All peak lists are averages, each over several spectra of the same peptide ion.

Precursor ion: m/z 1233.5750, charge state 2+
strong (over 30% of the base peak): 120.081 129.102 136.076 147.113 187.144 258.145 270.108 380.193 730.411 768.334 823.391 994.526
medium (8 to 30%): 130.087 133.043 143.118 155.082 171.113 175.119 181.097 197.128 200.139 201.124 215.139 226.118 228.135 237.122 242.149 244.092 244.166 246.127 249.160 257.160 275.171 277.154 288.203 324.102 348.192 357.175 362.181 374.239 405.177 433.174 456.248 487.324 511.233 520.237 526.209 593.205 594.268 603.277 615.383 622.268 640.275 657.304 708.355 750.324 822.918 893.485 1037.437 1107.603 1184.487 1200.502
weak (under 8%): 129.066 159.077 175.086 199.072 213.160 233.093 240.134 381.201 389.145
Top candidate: ELHMEQPGDYC[+57.0215]ITYNGALVQK
Estimated confidence: 99%
Molecular formula: C107H164N28O35S2; Backbone bonds with an ion: 11 of 20; From protein: Sugar phosphatase YidA (yidA, P0A8Y5); Location: 56-76; Order not shown by the fragments: E1-H3, P7-D9, C11-N15, G16-A17
What each peak is:
mz,ion
129.10,y1-18
130.09,y1-17
133.04,imm C(cam)
136.08,imm Y
147.11,y1
215.14,a2
242.15,int. GAL
257.16,y2-18
258.15,y2-17
270.11,int. PGD
275.17,y2
362.18,b3-18
374.24,y3
380.19,b3
381.20,b3 13C
389.15,int. MEQ
433.17,int. PGDY
487.32,y4
511.23,b4
526.21,int. HMEQ
593.21,int. PGDYC[+57.0215]
615.38,y6
622.27,b5-18
640.28,b5
750.32,b6-18
768.33,b6
1037.44,b9
1200.50,b10

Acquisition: organism=Escherichia coli. Frag. method: HCD.